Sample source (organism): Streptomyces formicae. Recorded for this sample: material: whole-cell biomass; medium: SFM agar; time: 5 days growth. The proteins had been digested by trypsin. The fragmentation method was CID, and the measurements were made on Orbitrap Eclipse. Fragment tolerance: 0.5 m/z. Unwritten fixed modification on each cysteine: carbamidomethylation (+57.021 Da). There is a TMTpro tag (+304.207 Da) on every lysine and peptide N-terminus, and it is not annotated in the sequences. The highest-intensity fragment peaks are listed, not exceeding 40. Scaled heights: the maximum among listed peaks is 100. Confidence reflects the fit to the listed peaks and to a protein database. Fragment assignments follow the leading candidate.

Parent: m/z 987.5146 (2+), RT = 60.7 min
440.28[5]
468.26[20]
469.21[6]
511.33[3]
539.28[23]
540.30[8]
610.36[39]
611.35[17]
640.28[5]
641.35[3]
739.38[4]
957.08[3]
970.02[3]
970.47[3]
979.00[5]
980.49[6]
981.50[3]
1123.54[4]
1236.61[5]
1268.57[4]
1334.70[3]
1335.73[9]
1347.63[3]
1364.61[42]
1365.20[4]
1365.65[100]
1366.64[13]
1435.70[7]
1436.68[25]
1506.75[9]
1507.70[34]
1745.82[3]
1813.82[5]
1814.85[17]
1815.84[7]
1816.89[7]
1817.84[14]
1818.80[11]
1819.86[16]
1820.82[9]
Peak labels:
640.28 → y(5)+
739.38 → y(6)+ +V
980.49 → y(9)+ +GAI
1364.61 → y(13)+
1435.70 → y(14)+ +A
1506.75 → y(15)+ +A
468.26 → b(1)+ +Y
539.28 → b(2)+ +A
610.36 → b(3)+ +A
1334.70 → b(11)+
1347.63 → y(13)-NH3+
440.28 → a(1)+
511.33 → a(2)+
469.21 → b(1)+ isotope
540.30 → b(2)+ isotope
611.35 → b(3)+ isotope
981.50 → y(9)+ isotope
Peptide matches: {"YAAPGTEGAIVSYQSR": "90%"}
Calculated mass: 1973.0179 Da | Error: -1.6 ppm | Matched intensity: 40% | Backbone bonds with an ion: 6 of 15 | Taxon: Streptomyces formicae | Measured neutral mass: 1973.015 Da | Order not fixed by the main ion series: P4-E7, G8-I10, S12-R16